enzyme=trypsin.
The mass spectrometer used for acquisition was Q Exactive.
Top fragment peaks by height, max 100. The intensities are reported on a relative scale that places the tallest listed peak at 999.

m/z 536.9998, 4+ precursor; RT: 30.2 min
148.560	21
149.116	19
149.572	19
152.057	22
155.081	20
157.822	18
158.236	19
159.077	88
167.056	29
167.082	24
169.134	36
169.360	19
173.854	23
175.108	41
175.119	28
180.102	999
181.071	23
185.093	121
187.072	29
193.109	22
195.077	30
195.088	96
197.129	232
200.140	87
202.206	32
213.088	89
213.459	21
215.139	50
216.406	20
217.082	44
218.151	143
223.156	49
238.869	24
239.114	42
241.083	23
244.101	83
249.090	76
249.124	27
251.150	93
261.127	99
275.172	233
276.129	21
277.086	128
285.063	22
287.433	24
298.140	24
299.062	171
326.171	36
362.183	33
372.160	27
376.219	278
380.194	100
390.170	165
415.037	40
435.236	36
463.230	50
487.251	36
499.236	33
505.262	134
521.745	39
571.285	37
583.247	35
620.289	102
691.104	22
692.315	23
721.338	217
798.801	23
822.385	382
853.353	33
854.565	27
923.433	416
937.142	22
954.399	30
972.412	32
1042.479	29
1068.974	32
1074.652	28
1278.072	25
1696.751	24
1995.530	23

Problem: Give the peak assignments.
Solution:
  218.151 y2
  275.172 y3
  376.219 y4
  505.262 y5
  620.289 y6
  721.338 y7
  822.385 y8
  923.433 y9
  261.127 b2
  390.170 b3
  200.140 y2-H2O
  180.102 y4-NH3 2+
  487.251 y5-H2O
  1042.479 y10-H2O
  521.745 y10-H2O 2+
  197.129 b2-CH4SO
  326.171 b3-CH4SO
  372.160 b3-H2O
  159.077 int. GT
  187.072 int. GE
  195.088 int. HG
  217.082 int. TD
  223.156 int. LH-CO
  239.114 int. TH
  249.090 int. M[Oxidation]E-CO
  251.150 int. LH
  277.086 int. M[Oxidation]E
  362.183 int. ELH-H2O
  380.194 int. ELH

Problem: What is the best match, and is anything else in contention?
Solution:
  LM[Oxidation]ELHGEGTTHTTTDETGAK	very high

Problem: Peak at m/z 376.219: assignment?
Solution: For m/z 376.219, the assignment is y4: the last 4 residues (TGAK), charge 1+.

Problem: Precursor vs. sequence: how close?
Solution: We calculate m/z 536.9996, so the error is +0.4 ppm.

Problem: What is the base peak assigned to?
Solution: m/z 180.102 is identified as y4-NH3 2+, representing the last 4 residues (TGAK), charge 2+ after loss of ammonia.

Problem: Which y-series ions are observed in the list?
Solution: y2, y3, y4, y5, y6, y7, y8 and y9.